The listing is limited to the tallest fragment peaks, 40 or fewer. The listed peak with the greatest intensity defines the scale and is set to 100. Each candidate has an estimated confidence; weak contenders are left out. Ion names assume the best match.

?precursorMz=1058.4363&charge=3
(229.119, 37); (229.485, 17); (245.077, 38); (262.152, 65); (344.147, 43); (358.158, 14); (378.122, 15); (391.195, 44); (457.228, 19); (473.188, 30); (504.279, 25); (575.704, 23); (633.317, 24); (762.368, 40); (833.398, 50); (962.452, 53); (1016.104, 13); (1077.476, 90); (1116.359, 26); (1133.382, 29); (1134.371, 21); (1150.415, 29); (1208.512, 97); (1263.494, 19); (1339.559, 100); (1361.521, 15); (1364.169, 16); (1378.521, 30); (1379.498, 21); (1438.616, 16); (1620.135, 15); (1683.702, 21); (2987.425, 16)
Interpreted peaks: 262.15 y2; 391.20 y3; 504.28 y4; 633.32 y5; 762.37 y6; 833.40 y7; 962.45 y8; 1077.48 y9; 1208.51 y10; 1339.56 y11; 1438.62 y12; 1150.42 b10; 1263.49 b11; 1378.52 b12; 1133.38 b10-NH3; 229.12 ID internal; 245.08 DE internal; 344.15 DID internal; 457.23 IDID internal; 473.19 DIDE internal
Proposed sequence: YNNNNDDDNAIDIDEVMMDEAEELESR 99%
PTMs: none
Elemental formula: C126H193N35O57S2
Monoisotopic mass: 3172.2721 Da
Matched intensity: 79%
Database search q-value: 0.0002
Order taken from the database: Y1-A10, I13-E15, S26-R27

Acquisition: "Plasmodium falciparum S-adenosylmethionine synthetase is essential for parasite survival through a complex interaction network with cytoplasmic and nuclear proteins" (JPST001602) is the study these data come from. Sample details: organism: Plasmodium falciparum; strain: NF54; extract: streptavidin pull-down of biotinylated proteins; method: nanoLC-MS/MS Orbitrap Exploris 480 DDA positive mode. Digestion: trypsin. Fragmentation: HCD.